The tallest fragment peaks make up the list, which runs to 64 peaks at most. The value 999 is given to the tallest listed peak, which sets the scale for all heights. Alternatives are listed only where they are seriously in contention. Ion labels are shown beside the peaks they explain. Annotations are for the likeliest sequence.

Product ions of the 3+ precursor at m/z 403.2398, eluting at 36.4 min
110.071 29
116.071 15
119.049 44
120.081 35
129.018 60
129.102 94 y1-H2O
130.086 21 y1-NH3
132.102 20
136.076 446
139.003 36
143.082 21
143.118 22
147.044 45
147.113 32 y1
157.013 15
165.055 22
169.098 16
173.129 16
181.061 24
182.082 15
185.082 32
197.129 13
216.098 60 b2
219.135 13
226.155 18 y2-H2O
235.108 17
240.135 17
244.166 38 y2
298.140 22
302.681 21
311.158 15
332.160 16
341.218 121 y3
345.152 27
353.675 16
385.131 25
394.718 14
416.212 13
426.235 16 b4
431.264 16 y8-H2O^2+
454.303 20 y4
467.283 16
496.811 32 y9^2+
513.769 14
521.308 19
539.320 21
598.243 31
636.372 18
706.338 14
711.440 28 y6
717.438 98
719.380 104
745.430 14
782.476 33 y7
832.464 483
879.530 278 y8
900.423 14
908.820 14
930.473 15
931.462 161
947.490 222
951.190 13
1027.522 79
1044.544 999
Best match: SQLPAEKLPPK
Probability correct: 99%
Mods: none
Molecular formula: C55H94N14O16
Mass error: +0.3 ppm
Explained intensity: 19%
Species: Homo sapiens
Measured neutral mass: 1206.698 Da
Order not shown by the fragments: S1-Q2, E6-K7

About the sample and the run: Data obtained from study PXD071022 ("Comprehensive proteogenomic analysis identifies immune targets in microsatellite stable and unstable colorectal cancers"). Species: Homo sapiens. Recorded for this sample: material: primary tumor tissue (colon); clinical group: colorectal adenocarcinoma; extract: HLA class I peptides (W6/32 immunoprecipitation). Proteolytic digestion was not part of the sample preparation. Spectrometer: Orbitrap Ascend.